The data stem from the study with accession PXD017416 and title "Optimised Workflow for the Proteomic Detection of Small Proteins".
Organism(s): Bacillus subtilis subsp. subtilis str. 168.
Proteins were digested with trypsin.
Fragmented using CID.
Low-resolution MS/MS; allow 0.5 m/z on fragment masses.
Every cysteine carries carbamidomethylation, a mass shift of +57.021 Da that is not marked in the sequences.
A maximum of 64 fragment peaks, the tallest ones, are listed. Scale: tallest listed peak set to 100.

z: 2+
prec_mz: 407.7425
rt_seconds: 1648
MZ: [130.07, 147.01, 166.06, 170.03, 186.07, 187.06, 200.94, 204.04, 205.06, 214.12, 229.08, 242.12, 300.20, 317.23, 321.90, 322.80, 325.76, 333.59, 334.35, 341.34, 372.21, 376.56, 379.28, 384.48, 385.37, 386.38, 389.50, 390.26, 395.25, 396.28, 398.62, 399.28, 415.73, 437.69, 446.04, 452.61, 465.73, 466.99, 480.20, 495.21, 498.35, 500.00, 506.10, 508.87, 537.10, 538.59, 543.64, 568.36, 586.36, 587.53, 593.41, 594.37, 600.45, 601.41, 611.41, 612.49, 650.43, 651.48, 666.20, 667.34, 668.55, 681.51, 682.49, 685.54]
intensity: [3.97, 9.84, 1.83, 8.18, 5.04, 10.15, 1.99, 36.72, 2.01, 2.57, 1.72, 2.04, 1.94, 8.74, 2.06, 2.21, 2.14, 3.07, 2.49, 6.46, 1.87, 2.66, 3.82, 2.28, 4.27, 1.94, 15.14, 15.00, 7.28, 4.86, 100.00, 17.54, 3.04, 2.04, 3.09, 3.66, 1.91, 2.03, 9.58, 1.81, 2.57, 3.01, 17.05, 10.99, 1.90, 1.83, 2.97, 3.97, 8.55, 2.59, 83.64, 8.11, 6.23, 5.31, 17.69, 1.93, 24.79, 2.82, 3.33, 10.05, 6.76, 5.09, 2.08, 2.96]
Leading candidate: EVRLIGQ (firm, 99%)
Mods: none | Elemental formula: C35H63N11O11 | Theoretical neutral mass: 813.4709 Da | Explained intensity: 60% | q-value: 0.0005 | Source protein: Translation initiation factor IF-3 (infC, P55872) | Residues: 16-22 | Taxon: Bacillus subtilis | Measured neutral mass: 813.470 Da | Specificity: one end was not made by the enzyme | Residues the ladder does not order: none
Peaks accounted for:
  147.01 y1
  204.04 y2
  317.23 y3
  586.36 y5
  685.54 y6
  385.37 b3
  498.35 b4
  611.41 b5
  130.07 y1-NH3
  186.07 y2-H2O
  187.06 y2-NH3
  480.20 b4-H2O
  593.41 b5-H2O
  650.43 b6-H2O
  398.62 prec-H2O++
  587.53 y5 isotope
  612.49 b5 isotope